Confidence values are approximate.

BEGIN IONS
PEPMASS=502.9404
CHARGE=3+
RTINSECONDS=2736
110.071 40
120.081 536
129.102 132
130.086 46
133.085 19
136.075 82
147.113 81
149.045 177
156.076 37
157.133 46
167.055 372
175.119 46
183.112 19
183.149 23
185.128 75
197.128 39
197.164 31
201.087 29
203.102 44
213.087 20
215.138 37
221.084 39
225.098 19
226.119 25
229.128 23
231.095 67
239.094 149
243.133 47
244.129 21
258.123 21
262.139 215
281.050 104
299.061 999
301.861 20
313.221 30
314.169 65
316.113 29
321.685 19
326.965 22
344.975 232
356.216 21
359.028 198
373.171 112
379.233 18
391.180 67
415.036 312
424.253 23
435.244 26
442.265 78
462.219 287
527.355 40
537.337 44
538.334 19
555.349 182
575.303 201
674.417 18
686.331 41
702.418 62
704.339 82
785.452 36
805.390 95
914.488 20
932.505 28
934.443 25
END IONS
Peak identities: 147.113 y1 +K | 262.139 y2 +D | 391.180 y3 +E | 462.219 y4 +A | 575.303 y5 +I | 704.339 y6 +E | 805.390 y7 +T | 313.221 b3 +KAL | 442.265 b4 +E | 555.349 b5 +L | 702.418 b6 +F | 932.505 b8 +TE | 129.102 y1-H2O | 130.086 y1-NH3 | 244.129 y2-H2O | 373.171 y3-H2O | 686.331 y6-H2O | 934.443 y8-H2O | 183.112 b2-NH3 | 424.253 b4-H2O | 537.337 b5-H2O | 785.452 b7-H2O | 914.488 b8-H2O | 527.355 a5 | 674.417 a6 | 314.169 int. ALE | 316.113 int. AED | 356.216 int. LEL | 120.081 imm F
Rank 1: KALELFTEIAEDK
ID confidence: secure
Close rivals: n/a
Theoretical neutral mass: 1505.7977 Da
Matched intensity: 43%
Backbone bonds with an ion: 10 of 12
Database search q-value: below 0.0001
Precursor neutral mass: 1505.799 Da

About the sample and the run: Peptides were generated by digestion with trypsin. The spectra come from Q Exactive, and fragmentation was by HCD.